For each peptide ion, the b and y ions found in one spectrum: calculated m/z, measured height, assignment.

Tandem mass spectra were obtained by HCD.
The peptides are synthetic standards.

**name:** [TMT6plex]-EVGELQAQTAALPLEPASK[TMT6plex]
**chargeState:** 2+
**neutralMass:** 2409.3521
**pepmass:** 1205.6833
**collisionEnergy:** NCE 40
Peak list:
[359.21, 41.0] <b1>
[376.28, 19.0] <y1>
[458.28, 22.0] <b2>
[463.31, 25.0] <y2>
[515.30, 16.0] <b3>
[534.34, 5.0] <y3>
[631.40, 100.0] <y4>
[644.35, 65.0] <b4>
[757.43, 36.0] <b5>
[760.44, 12.0] <y5>
[873.52, 3.0] <y6>
[885.49, 51.0] <b6>
[956.53, 25.0] <b7>
[970.58, 45.0] <y7>
[1083.66, 6.0] <y8>
[1084.58, 21.0] <b8>
[1154.70, 2.0] <y9>
[1185.63, 13.0] <b9>
[1225.74, 2.0] <y10>
[1256.67, 14.0] <b10>
[1327.71, 17.0] <b11>
[1440.79, 6.0] <b12>

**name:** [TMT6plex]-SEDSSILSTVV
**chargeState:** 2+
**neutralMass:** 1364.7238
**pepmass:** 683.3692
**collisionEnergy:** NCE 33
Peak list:
[217.15, 8.0] <y2>
[561.27, 4.0] <b3>
[735.34, 47.0] <b5>
[848.42, 100.0] <b6>
[961.50, 18.0] <b7>
[1048.54, 4.0] <b8>
[1149.58, 3.0] <b9>

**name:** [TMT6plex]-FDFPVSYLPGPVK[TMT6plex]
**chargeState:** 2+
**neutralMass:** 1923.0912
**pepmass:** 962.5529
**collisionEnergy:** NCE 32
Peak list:
[376.28, 22.0] <y1>
[377.24, 7.0] <b1>
[420.28, 2.0] <y6++>
[492.27, 53.0] <b2>
[572.40, 12.0] <y3>
[629.42, 7.0] <y4>
[639.33, 30.0] <b3>
[726.47, 100.0] <y5>
[736.39, 5.0] <b4>
[835.46, 9.0] <b5>
[839.56, 13.0] <y6>
[922.49, 10.0] <b6>
[1002.62, 5.0] <y7>
[1085.55, 16.0] <b7>
[1089.65, 8.0] <y8>
[1188.72, 2.0] <y9>
[1198.63, 31.0] <b8>
[1285.77, 15.0] <y10>
[1352.71, 2.0] <b10>
[1432.84, 7.0] <y11>
[1547.87, 2.0] <y12>
[1548.83, 4.0] <b12>

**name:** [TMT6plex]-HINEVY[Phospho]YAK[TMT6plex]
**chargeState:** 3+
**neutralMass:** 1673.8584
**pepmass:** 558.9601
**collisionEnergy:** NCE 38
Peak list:
[184.12, 2.0] <b1++>
[240.66, 2.0] <b2++>
[297.68, 57.0] <b3++>
[362.20, 100.0] <b4++>
[367.23, 51.0] <b1>
[376.28, 49.0] <y1>
[411.74, 11.0] <b5++>
[447.31, 71.0] <y2>
[476.74, 2.0] <y5++>
[480.31, 25.0] <b2>
[533.25, 7.0] <b6++>
[594.36, 19.0] <b3>
[610.38, 52.0] <y3>
[723.40, 38.0] <b4>
[822.47, 9.0] <b5>
[853.41, 32.0] <y4>
[952.47, 2.0] <y5>
[1065.50, 3.0] <b6>

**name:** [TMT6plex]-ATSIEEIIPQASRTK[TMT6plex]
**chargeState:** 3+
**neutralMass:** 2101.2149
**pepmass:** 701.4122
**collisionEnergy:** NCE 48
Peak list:
[301.21, 88.0] <b1>
[360.73, 3.0] <y4++>
[376.28, 50.0] <y1>
[396.25, 2.0] <y5++>
[402.26, 50.0] <b2>
[460.28, 3.0] <y6++>
[477.32, 35.0] <y2>
[489.29, 100.0] <b3>
[508.81, 21.0] <y7++>
[565.35, 4.0] <y8++>
[602.37, 57.0] <b4>
[633.42, 2.0] <y3>
[686.41, 2.0] <y10++>
[720.46, 3.0] <y4>
[731.41, 89.0] <b5>
[791.49, 5.0] <y5>
[860.46, 82.0] <b6>
[919.55, 4.0] <y6>
[973.54, 15.0] <b7>
[1016.60, 43.0] <y7>
[1086.62, 4.0] <b8>
[1129.69, 8.0] <y8>
[1242.77, 3.0] <y9>
[1371.82, 3.0] <y10>
[1500.86, 2.0] <y11>

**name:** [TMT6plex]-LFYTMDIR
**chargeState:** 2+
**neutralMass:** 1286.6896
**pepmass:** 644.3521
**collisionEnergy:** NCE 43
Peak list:
[175.12, 36.0] <y1>
[288.20, 100.0] <y2>
[343.25, 24.0] <b1>
[403.23, 1.0] <y3>
[490.32, 17.0] <b2>
[653.39, 11.0] <b3>
[754.43, 7.0] <b4>
[798.38, 2.0] <y6>
[885.47, 2.0] <b5>
[945.45, 2.0] <y7>
[1000.50, 7.0] <b6>

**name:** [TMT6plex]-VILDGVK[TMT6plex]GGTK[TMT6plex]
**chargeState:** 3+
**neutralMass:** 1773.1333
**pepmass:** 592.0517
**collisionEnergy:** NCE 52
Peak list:
[329.24, 100.0] <b1>
[376.28, 22.0] <y1>
[442.32, 39.0] <b2>
[474.82, 2.0] <y5++>
[477.32, 6.0] <y2>
[534.34, 9.0] <y3>
[552.86, 5.0] <y7++>
[555.41, 7.0] <b3>
[591.37, 24.0] <y4>
[670.43, 22.0] <b4>
[727.46, 11.0] <b5>
[826.52, 2.0] <b6>

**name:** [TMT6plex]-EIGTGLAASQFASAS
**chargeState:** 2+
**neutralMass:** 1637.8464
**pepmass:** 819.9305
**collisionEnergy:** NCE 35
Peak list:
[106.05, 2.5] <y1>
[177.09, 3.7] <y2>
[264.12, 2.5] <y3>
[359.21, 16.0] <b1>
[472.30, 19.8] <b2>
[529.32, 8.6] <b3>
[630.37, 19.8] <b4>
[687.39, 82.7] <b5>
[800.47, 100.0] <b6>
[871.51, 91.4] <b7>
[942.55, 53.1] <b8>
[1029.58, 22.2] <b9>
[1157.64, 14.8] <b10>

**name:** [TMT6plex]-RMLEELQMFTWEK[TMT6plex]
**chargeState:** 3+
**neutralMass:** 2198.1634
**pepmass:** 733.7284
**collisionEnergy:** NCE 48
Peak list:
[193.64, 9.0] <b1++>
[259.16, 4.0] <b2++>
[315.70, 5.0] <b3++>
[376.28, 100.0] <y1>
[380.22, 38.0] <b4++>
[386.27, 16.0] <b1>
[444.74, 93.0] <b5++>
[501.29, 31.0] <b6++>
[505.32, 75.0] <y2>
[517.31, 6.0] <b2>
[565.32, 65.0] <b7++>
[630.40, 5.0] <b3>
[630.84, 2.0] <b8++>
[691.40, 31.0] <y3>
[704.37, 3.0] <b9++>
[759.44, 25.0] <b4>
[792.45, 20.0] <y4>
[888.48, 49.0] <b5>
[939.51, 6.0] <y5>
[1001.57, 18.0] <b6>
[1129.62, 11.0] <b7>

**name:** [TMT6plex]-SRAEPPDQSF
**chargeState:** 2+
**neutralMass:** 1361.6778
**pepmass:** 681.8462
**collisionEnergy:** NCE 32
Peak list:
[166.09, 4.0] <y1>
[253.12, 6.0] <y2>
[381.18, 1.0] <y3>
[385.72, 5.0] <b5++>
[434.25, 4.0] <b6++>
[473.30, 2.0] <b2>
[491.76, 100.0] <b7++>
[544.34, 2.0] <b3>
[555.79, 23.0] <b8++>
[593.26, 3.0] <y5>
[599.31, 20.0] <b9++>
[673.38, 38.0] <b4>
[690.31, 37.0] <y6>
[770.44, 2.0] <b5>
[982.52, 13.0] <b7>
[1110.57, 5.0] <b8>
[1197.61, 1.0] <b9>

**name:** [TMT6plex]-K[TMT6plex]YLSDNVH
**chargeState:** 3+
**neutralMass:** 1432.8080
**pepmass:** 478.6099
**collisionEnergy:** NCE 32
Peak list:
[156.08, 73.0] <y1>
[255.15, 3.0] <y2>
[294.22, 2.0] <b1++>
[369.19, 2.0] <y3>
[375.75, 2.0] <b2++>
[432.29, 4.0] <b3++>
[475.81, 3.0] <b4++>
[533.32, 56.0] <b5++>
[590.34, 100.0] <b6++>
[639.88, 31.0] <b7++>
[1065.63, 1.0] <b5>
[1179.68, 3.0] <b6>

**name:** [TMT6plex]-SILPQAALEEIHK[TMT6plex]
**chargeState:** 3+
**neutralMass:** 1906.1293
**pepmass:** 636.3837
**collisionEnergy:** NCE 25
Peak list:
[257.17, 41.0] <y2++>
[313.71, 20.0] <y3++>
[317.20, 3.0] <b1>
[376.28, 45.0] <y1>
[378.23, 11.0] <y4++>
[430.29, 4.0] <b2>
[442.76, 9.0] <y5++>
[499.30, 12.0] <y6++>
[513.33, 100.0] <y2>
[534.82, 7.0] <y7++>
[543.37, 33.0] <b3>
[570.33, 3.0] <y8++>
[626.42, 27.0] <y3>
[682.89, 8.0] <y10++>
[755.46, 20.0] <y4>
[766.44, 16.0] <b12++>
[768.48, 12.0] <b5>
[839.52, 14.0] <b6>
[884.50, 23.0] <y5>
[910.56, 31.0] <b7>
[997.59, 9.0] <y6>
[1023.64, 13.0] <b8>
[1068.63, 5.0] <y7>
[1152.68, 8.0] <b9>
[1281.73, 13.0] <b10>
[1394.81, 11.0] <b11>